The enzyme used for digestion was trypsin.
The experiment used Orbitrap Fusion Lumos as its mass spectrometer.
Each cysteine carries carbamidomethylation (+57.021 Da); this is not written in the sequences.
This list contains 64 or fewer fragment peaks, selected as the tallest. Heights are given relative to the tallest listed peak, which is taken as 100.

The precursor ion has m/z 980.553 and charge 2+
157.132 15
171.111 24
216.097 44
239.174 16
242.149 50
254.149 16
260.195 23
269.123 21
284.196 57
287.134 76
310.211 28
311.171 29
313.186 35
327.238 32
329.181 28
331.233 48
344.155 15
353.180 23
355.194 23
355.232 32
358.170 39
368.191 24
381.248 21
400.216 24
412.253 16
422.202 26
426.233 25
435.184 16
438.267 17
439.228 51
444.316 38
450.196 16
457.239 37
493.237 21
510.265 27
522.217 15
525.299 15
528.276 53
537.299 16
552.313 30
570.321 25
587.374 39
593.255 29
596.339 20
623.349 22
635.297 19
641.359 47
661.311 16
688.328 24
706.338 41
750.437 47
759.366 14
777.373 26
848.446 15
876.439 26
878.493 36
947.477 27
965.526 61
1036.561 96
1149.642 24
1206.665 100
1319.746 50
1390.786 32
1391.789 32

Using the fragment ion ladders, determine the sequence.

The precursor has m/z 980.553 and charge 2+, which gives a neutral mass of 1959.091 Da.

y fragments, read from the C-terminus, starting with one water and one proton (19.018):
y2 260.195: +241.177 = a gap that could be K + L/I
y3 331.233: +71.038 = A
y4 444.316: +113.083 = L/I
y5 587.374: +143.058 = E(+14.02)
y6 750.437: +163.063 = Y
y 878.493: +128.056 = a gap that could be Q, or A + G
y 965.526: +87.033 = S
y 1036.561: +71.035 = A
y 1149.642: +113.081 = L/I
y 1206.665: +57.023 = G
y 1319.746: +113.081 = L/I
y 1390.786: +71.040 = A
Delta (MH+ - last y): 569.31 = a gap that this step does not resolve

b series from the N-terminal end, starting value H+ (1.007):
b2 171.111: +170.104 = a gap that could be A + V, or G + L/I
b3 284.196: +113.085 = L/I
b4 355.232: +71.036 = A
b6 570.321: +215.089 = a gap that could be N + T, or Q + S
b7 641.359: +71.038 = A

Result: (170.104 Da)LA(215.089 Da)ALGLAS(128.056 Da)YE(me)LA(241.177 Da), incomplete where a mass is shown. L stands for leucine or isoleucine, which have the same mass.

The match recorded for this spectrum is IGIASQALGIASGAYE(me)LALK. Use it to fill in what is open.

IG accounts for the 170.104 gap (calc. 170.106).
SQ accounts for the 215.089 gap (calc. 215.091).
GA accounts for the 128.056 gap (calc. 128.059).
LK accounts for the 241.177 gap (calc. 241.179).
Peptide mass: 1959.104 Da (calculated).

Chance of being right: 0.90
Identified fragments:
| m/z | ion |
|---|---|
| 171.11 | b2 |
| 216.10 | SQ internal |
| 242.15 | GIA internal |
| 260.20 | y2 |
| 269.12 | ASQ-H2O internal |
| 284.20 | b3 |
| 287.13 | ASQ internal |
| 313.19 | QAL internal |
| 327.24 | a4 |
| 329.18 | GIAS internal |
| 331.23 | y3 |
| 355.23 | b4 |
| 358.17 | ASQA internal |
| 400.22 | IASQ internal |
| 435.18 | GAYE(me) internal |
| 444.32 | y4 |
| 552.31 | b6-H2O |
| 570.32 | b6 |
| 587.37 | y5 |
| 623.35 | b7-H2O |
| 641.36 | b7 |
| 750.44 | y6 |
| 878.49 | y8 |
| 965.53 | y9 |
| 1036.56 | y10 |
| 1149.64 | y11 |
| 1206.67 | y12 |
| 1319.75 | y13 |
| 1390.79 | y14 |
| 1391.79 | y14+i |